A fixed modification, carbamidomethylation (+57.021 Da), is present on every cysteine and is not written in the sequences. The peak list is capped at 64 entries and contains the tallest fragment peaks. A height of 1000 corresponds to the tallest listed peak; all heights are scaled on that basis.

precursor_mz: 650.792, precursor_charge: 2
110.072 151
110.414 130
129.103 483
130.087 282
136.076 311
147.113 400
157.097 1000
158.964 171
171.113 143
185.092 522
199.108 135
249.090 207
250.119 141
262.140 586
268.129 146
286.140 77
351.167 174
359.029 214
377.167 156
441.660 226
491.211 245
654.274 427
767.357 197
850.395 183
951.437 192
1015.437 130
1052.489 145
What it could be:
1. SPTTM(+15.99)IYNDDK | 99%
Molecular formula: C54H85N13O22S; Calculated monoisotopic mass: 1299.5653 Da; Share of listed intensity explained: 83%; Bond coverage: 8 of 10; Protein: Ig-like domain-containing protein (AC109901.2, D3ZE07); Protein positions: 44-54; Organism: Rattus norvegicus; Neutral mass: 1299.569 Da
Ions assigned:
110.072 151 <?>
110.414 130 <?>
129.103 483 <y1-H2O+>
130.087 282 <y1-NH3+>
136.076 311 <imm. Y>
147.113 400 <y1+>
157.097 1000 <a2+>
158.964 171 <?>
171.113 143 <internal PT-CO>
185.092 522 <b2+>
199.108 135 <internal PT>
249.090 207 <internal TM(+15.99)>
250.119 141 <?>
262.140 586 <y2+>
268.129 146 <b3-H2O+>
286.140 77 <b3+>
351.167 174 <?>
359.029 214 <?>
377.167 156 <y3+>
441.660 226 <?>
491.211 245 <y4+>
654.274 427 <y5+>
767.357 197 <y6+>
850.395 183 <y7-CH4SO+>
951.437 192 <y8-CH4SO+>
1015.437 130 <y8+>
1052.489 145 <y9-CH4SO+>

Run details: The sample was obtained from Rattus norvegicus. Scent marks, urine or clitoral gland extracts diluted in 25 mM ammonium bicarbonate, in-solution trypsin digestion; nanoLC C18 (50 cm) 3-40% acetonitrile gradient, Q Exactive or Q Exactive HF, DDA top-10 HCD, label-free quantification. Sample conditions: method: nanoLC-MS/MS, data-dependent acquisition, label-free. Peptides were generated by digestion with trypsin.